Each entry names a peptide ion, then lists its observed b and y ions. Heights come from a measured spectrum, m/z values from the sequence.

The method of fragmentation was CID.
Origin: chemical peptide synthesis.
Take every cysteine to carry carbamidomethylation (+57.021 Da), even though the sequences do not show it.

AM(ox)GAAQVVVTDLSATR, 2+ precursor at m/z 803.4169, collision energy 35
961.531	100 "y(9)"
862.463	75 "y(8)"
763.394	60 "y(7)"
1060.600	43 "y(10)"
744.371	42 "b(8)"
645.302	40 "b(7)"
843.439	28 "b(9)"
1259.630	27 "b(13)"
1259.695	27 "y(12)"
1188.658	26 "y(11)"
662.347	26 "y(6)"
547.320	18 "y(5)"
434.236	16 "y(4)"
1387.754	16 "y(14)"
347.138	15 "b(4)"
347.204	15 "y(3)"
546.234	14 "b(6)"
944.487	12 "b(10)"
1172.598	11 "b(12)"
418.175	9 "b(5)"
1330.667	8 "b(14)"
1330.733	8 "y(13)"
1059.514	7 "b(11)"
276.101	6 "b(3)"
276.167	6 "y(2)"
694.381	4 "y(14)^2"
767.898	3 "y(15)^2"
1431.715	2 "b(15)"
481.269	1 "y(9)^2"
630.351	1 "y(12)^2"
431.735	1 "y(8)^2"

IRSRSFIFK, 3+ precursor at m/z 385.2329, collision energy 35
504.293	100 "b(8)^2"
513.326	76 "b(4)"
430.759	38 "b(7)^2"
374.217	11 "b(6)^2"
147.113	9 "y(1)"
294.181	4 "y(2)"
442.753	4 "y(7)^2"
257.166	3 "b(4)^2"
300.682	2 "b(5)^2"
357.224	2 "b(3)"
407.265	1 "y(3)"
641.366	1 "y(5)"
270.192	1 "b(2)"
860.510	1 "b(7)"
554.334	1 "y(4)"
520.804	1 "y(8)^2"
321.186	1 "y(5)^2"
399.237	1 "y(6)^2"
747.426	1 "b(6)"
204.136	1 "y(3)^2"
600.358	1 "b(5)"
797.467	1 "y(6)"
179.116	1 "b(3)^2"
884.499	1 "y(7)"

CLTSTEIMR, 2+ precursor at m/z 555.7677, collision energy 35
837.413	100 "y(7)"
736.366	31 "y(6)"
274.122	27 "b(2)"
375.170	18 "b(3)"
649.334	13 "y(5)"
548.286	13 "y(4)"
419.210	9 "y(7)^2"
419.243	9 "y(3)"
306.159	6 "y(2)"
462.202	5 "b(4)"
936.417	3 "b(8)"
274.647	3 "y(4)^2"
805.376	3 "b(7)"
692.292	2 "b(6)"
175.119	2 "y(1)"
950.498	1 "y(8)"
563.249	1 "b(5)"
325.171	1 "y(5)^2"

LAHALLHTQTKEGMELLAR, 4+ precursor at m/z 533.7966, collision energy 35
650.019	100 "y(17)^3"
604.333	99 "y(16)^3"
688.864	51 "y(12)^2"
448.586	49 "b(12)^3"
506.309	42 "b(5)"
472.324	34 "y(4)"
574.311	31 "y(10)^2"
359.240	25 "y(3)"
757.393	24 "y(13)^2"
511.273	24 "b(14)^3"
601.367	21 "y(5)"
322.187	21 "b(3)"
673.698	20 "y(18)^3"
493.283	20 "b(9)^2"
378.729	18 "b(7)^2"
580.654	17 "y(15)^3"
629.677	16 "b(17)^3"
638.340	13 "y(11)^2"
653.356	13 "b(18)^3"
459.578	12 "y(12)^3"
459.739	12 "y(8)^2"
429.253	12 "b(8)^2"
619.393	11 "b(6)"
700.886	10 "b(13)^2"
246.156	10 "y(2)"
789.429	10 "y(7)"
554.287	10 "b(15)^3"
756.452	10 "b(7)"
523.787	9 "y(9)^2"
393.224	8 "b(4)"
185.128	7 "b(2)"
813.935	7 "y(14)^2"
870.477	7 "y(15)^2"
672.375	6 "b(12)^2"
175.119	6 "y(1)"
286.505	5 "b(8)^3"
467.593	5 "b(13)^3"
918.471	5 "y(8)"
830.927	4 "b(15)^2"
905.996	4 "y(16)^2"
607.854	3 "b(11)^2"
732.407	3 "y(6)"
766.406	3 "b(14)^2"
425.896	3 "y(11)^3"
366.707	3 "y(6)^2"
329.191	3 "b(9)^3"
301.187	3 "y(5)^2"
887.469	2 "b(16)^2"
383.210	2 "y(10)^3"
857.499	2 "b(8)"
395.218	2 "y(7)^2"
236.666	2 "y(4)^2"
252.822	1 "b(7)^3"
197.116	1 "b(4)^2"
310.200	1 "b(6)^2"
1147.614	1 "y(10)"
180.124	1 "y(3)^2"
1275.673	1 "y(11)"
985.558	1 "b(9)"
944.011	1 "b(17)^2"
1046.566	1 "y(9)"
1086.605	1 "b(10)"
1010.044	1 "y(18)^2"
1343.743	1 "b(12)"
974.525	1 "y(17)^2"
979.530	1 "b(18)^2"